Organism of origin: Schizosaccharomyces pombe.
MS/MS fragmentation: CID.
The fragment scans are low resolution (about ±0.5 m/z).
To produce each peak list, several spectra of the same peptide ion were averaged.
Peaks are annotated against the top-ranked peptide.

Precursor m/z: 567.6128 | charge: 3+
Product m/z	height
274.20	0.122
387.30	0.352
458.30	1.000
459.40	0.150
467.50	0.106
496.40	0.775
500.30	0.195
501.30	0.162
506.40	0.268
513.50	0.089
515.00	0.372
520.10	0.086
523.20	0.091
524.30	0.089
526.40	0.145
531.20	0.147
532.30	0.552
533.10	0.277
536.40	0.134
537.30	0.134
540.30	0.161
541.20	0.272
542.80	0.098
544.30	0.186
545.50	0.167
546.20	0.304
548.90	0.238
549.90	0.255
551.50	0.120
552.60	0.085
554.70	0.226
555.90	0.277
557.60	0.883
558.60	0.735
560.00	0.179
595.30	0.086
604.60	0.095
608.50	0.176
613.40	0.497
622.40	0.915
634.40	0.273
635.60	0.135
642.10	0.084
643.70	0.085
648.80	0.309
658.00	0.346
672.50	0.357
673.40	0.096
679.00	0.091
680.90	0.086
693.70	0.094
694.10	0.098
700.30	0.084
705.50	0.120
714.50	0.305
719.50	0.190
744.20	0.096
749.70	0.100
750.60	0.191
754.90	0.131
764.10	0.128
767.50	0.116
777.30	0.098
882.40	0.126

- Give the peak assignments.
  y3 387.30, y4 458.30, y5 557.60, y6 672.50, y9²⁺ 532.30, b8 767.50, b9 882.40, b12²⁺ 622.40, b13²⁺ 658.00, b15²⁺ 764.10, b12-H2O²⁺ 613.40, y2 or b3 274.20, y13²⁺ or b14²⁺ 714.50, y4 13C 459.40, y6 13C 673.40

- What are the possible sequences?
  GDTHLGGEDFDVALVR, confident

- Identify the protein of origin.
  Iron-sulfur cluster biogenesis chaperone, mitochondrial (ssc1, P22774), residues 266 to 281.

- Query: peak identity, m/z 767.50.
  m/z: 767.50 | Ion: b8 | Description: the first 8 residues (GDTHLGGE), charge 1+

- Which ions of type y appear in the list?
  y3, y4, y5, y6 and y9.

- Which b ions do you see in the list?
  b8, b9, b12, b13 and b15.